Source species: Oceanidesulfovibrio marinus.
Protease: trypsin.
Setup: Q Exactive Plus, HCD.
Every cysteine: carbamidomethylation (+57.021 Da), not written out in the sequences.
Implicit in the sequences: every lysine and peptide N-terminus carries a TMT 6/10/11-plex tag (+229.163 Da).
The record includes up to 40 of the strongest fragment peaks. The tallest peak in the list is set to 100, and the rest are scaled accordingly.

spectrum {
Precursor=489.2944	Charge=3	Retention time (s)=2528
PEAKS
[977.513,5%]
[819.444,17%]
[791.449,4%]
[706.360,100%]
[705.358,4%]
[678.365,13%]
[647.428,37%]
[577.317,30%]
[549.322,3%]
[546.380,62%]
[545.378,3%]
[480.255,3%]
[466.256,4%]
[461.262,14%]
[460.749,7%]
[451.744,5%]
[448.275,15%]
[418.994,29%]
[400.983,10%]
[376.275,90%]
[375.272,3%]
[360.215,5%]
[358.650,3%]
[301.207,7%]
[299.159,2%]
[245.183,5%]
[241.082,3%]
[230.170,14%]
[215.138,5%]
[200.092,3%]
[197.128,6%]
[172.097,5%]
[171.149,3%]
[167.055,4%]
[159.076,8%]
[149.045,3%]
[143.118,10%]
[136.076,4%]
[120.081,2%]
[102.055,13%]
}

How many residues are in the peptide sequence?
It has 9 residues.

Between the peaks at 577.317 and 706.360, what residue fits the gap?
The spacing comes out at 129.043. That corresponds to glutamate (E), residue mass 129.043.

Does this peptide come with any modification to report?
No.

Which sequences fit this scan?
AFEEITGIK (confidence 0.99)

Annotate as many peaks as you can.
mz,ion
376.275,y1
245.183,y2^2+
546.380,y3
647.428,y4
301.207,b1
448.275,b2
577.317,b3
706.360,b4
819.444,b5
977.513,b7
549.322,a3
678.365,a4
791.449,a5
159.076,int(TG)
197.128,int(IT-H2O)
215.138,int(IT)
102.055,imm. E
120.081,imm. F
230.170,cleaved tag

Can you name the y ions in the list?
y1, y2, y3 and y4.